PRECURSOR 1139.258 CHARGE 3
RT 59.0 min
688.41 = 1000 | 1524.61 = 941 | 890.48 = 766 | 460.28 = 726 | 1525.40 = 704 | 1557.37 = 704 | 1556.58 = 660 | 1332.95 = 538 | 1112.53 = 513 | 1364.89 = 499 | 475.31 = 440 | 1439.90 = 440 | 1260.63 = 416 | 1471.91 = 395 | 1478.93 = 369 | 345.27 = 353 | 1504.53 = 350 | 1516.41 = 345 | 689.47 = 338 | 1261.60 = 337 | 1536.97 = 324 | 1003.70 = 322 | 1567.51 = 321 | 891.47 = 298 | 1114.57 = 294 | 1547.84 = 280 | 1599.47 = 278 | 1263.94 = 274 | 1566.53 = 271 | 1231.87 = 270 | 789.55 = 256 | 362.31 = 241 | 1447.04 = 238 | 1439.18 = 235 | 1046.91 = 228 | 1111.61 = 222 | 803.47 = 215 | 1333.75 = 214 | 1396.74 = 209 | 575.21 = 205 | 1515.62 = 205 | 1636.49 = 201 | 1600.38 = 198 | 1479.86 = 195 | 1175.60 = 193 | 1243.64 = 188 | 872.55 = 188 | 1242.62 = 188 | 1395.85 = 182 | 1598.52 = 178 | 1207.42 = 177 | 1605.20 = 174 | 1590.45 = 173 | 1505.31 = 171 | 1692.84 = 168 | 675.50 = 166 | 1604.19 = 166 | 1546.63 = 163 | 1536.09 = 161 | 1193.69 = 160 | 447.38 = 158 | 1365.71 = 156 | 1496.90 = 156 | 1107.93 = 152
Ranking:
1. (itraq8)-GISLNM(ox)EQW(ox)SQLK(itraq8)EQISDIDDAVR (85%)
Modified residues: an iTRAQ 8-plex tag on the N-terminus, oxidation on M6, oxidation on W9 and an iTRAQ 8-plex tag on K13; Chemical formula: C132[13C]14H239N39[15N]2O50S; Theoretical neutral mass: 3414.7551 Da; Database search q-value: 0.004; Protein match: Activated RNA polymerase II transcriptional coactivator p15 (Sub1, Q63396); Location: 102-125; Neutral mass: 3414.752 Da
Matched peaks:
mz,ion
345.27,y3
362.31,b1
447.38,a2
460.28,y4
475.31,b2
575.21,y5
675.50,b4
688.41,y6
689.47,y6 iso1
789.55,b5
803.47,y7
872.55,y8-H2O
890.48,y8
891.47,y8 iso1
1003.70,y9
1112.53,y16 2+
1114.57,y10-NH3
1175.60,b8-H2O
1193.69,b8
1207.42,b15 2+
1231.87,y18-H2O 2+
1242.62,y11-H2O
1243.64,y11-NH3
1260.63,y11
1261.60,y11 iso1
1263.94,b16 2+
1364.89,b18 2+
1395.85,b9
1478.93,b20 2+
1692.84,y12

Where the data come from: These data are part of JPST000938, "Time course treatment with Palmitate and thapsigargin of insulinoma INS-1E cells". The sample comes from Rattus rattus. Sample details: material: INS-1E insulinoma cells; strain: INS-1E. The protease here was trypsin. Instrument = LTQ Orbitrap Velos; fragmentation = CID. Fragment tolerance: 0.5 m/z.